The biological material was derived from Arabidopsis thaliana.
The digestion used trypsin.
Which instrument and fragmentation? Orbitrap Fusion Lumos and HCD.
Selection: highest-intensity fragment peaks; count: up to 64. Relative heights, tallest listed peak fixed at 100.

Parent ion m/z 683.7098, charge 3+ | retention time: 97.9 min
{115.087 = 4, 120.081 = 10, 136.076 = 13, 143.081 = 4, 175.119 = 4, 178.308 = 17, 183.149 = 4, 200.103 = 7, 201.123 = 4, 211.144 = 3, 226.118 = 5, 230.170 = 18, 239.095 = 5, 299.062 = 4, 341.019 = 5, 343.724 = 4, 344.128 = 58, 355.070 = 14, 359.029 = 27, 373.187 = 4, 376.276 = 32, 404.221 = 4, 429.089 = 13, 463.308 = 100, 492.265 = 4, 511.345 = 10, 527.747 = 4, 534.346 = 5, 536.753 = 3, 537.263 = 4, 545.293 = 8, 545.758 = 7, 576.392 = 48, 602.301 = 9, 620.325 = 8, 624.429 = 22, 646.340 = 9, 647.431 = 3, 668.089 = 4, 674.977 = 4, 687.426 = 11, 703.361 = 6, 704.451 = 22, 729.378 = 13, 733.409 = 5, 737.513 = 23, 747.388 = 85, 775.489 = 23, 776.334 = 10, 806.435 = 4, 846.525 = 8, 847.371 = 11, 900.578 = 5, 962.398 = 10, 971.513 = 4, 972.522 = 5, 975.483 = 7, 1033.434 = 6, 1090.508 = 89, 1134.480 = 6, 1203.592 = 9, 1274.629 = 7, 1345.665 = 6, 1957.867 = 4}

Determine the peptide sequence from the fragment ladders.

With a charge of 3+, the precursor at m/z 683.7098 amounts to 2048.108 Da as a neutral molecule.

y series, C-terminal end first, starting from the mass of water plus a proton (19.018):
y1 376.276: +357.258 = K(+229.16)
y2 463.308: +87.032 = S
y3 576.392: +113.084 = L/I
y4 704.451: +128.059 = Q
y5 775.489: +71.038 = A
y6 846.525: +71.036 = A
From the final y ion to the whole peptide (MH+): 1202.59 = a gap (residues unknown)

With a proton (1.007) as the starting point, the b ladder from the N-terminus reads:
b2 545.293: +544.286 = a mass that would fit E + W, after taking off the terminal +229.16
b3 646.340: +101.047 = T
b4 747.388: +101.048 = T
b6 975.483: +228.095 = a mass that would fit D + L/I, or E + V, or M + P, or N + N
b7 1090.508: +115.025 = D
b8 1203.592: +113.084 = L/I
b9 1274.629: +71.037 = A
b10 1345.665: +71.036 = A

Sequence with mass gaps: [544.286]TT[228.095]DLAAQLSK[+229.1629]. L = Leu or Ile.

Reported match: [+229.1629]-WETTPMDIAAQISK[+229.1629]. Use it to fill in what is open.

The gap of 544.286 is [+229.1629]-WE, calculated 544.285.
The gap of 228.095 is PM, calculated 228.093.
Whole peptide: calculated 2048.102 Da, measured 2048.108.

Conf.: confident
Peaks accounted for:
376.276  y1
463.308  y2
576.392  y3
704.451  y4
775.489  y5
846.525  y6
545.293  b2
646.340  b3
747.388  b4
975.483  b6
1090.508  b7
1203.592  b8
1274.629  b9
1345.665  b10
687.426  y4-17
343.724  y4-18^2
729.378  b4-18
115.087  internal AA-28
143.081  internal AA
200.103  internal AQ
201.123  internal IS
344.128  internal PMD
230.170  whole tag